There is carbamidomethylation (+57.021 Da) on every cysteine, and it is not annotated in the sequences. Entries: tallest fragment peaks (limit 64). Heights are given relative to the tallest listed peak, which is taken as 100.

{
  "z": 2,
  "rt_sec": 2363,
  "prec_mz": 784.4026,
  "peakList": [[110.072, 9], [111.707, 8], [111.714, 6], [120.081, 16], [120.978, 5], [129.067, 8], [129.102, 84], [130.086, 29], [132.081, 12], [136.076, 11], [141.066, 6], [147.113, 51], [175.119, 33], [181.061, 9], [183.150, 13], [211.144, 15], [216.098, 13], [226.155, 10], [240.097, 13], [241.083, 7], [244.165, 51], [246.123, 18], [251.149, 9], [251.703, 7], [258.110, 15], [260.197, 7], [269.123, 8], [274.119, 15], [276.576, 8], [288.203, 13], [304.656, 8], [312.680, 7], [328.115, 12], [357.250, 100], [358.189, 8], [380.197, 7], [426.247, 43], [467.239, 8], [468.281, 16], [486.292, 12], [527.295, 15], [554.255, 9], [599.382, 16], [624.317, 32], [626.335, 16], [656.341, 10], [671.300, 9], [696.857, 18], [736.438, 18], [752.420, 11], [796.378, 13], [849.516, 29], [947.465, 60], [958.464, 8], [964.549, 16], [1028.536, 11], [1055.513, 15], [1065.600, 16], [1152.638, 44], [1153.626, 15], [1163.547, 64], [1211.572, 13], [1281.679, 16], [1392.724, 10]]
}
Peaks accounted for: y1 147.113, y2 260.197, y3 357.250, y4 486.292, y5 599.382, y6 736.438, y7 849.516, y8 964.549, y9 1065.600, y10 1152.638, y11 1281.679, b11 1211.572, y1-H2O 129.102, y1-NH3 130.086, y4-H2O 468.281, y12-NH3 1392.724, y12-NH3++ 696.857, b2-H2O 141.066, b3-H2O 269.123, int HLQ[+0.9840] 380.197, imm. H 110.072
Call: ASQESTDIHLQ[+0.9840]PLK
Confidence in the match: firm, 99%
PTMs: deamidation on Q11; Formula: C67H110N18O25; Precursor error: +1.1 ppm; Intensity explained: 43%; Bonds covered: 11 of 13; Protein match: Zinc finger protein 397 (ZNF397, Q8NF99); Location: 158-171; Taxon: Homo sapiens; Residues whose order the peaks leave open: A1-Q3

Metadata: Taxon: Homo sapiens. The proteins were cleaved with trypsin. The method of fragmentation was HCD.